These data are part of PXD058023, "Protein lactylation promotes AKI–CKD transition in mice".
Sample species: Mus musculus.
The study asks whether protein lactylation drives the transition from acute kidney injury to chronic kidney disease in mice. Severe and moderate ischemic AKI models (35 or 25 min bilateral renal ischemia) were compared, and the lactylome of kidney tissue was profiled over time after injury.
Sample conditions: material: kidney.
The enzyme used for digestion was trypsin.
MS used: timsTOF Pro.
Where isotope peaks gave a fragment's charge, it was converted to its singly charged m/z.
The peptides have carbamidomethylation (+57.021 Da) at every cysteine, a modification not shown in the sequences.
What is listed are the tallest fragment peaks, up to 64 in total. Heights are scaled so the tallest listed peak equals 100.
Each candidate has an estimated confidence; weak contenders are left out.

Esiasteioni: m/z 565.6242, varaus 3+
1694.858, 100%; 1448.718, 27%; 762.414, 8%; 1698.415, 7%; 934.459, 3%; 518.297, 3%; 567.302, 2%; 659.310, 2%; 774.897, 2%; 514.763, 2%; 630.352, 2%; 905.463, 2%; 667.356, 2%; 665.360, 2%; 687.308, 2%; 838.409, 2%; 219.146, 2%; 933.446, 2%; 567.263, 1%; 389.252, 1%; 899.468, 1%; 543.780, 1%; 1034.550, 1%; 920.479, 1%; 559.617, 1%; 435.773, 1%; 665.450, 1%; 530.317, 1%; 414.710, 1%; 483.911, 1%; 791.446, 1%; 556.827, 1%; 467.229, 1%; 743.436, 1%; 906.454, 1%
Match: FVYKEEHPFEK(hib)R
Assignment confidence: strong
Lower-ranked matches: -
Modified residues: hydroxyisobutyrylation on K11
Formula: C80H115N19O22
Calculated mass: 1693.8464 Da
Bond coverage: 7 of 11
Protein: Gamma-aminobutyric acid receptor-associated protein (Gabarap, Q9DCD6)
Taxon: Mus musculus
Observed mass: 1693.851 Da
Fragment ions: 389.252 y2; 518.297 y3; 665.360 y4; 762.414 y5; 899.468 y6; 514.763 y7++; 1448.718 y10; 667.356 b5; 933.446 b7; 467.229 b7++; 219.146 a2; 559.617 p-H2O+++; 1694.858 p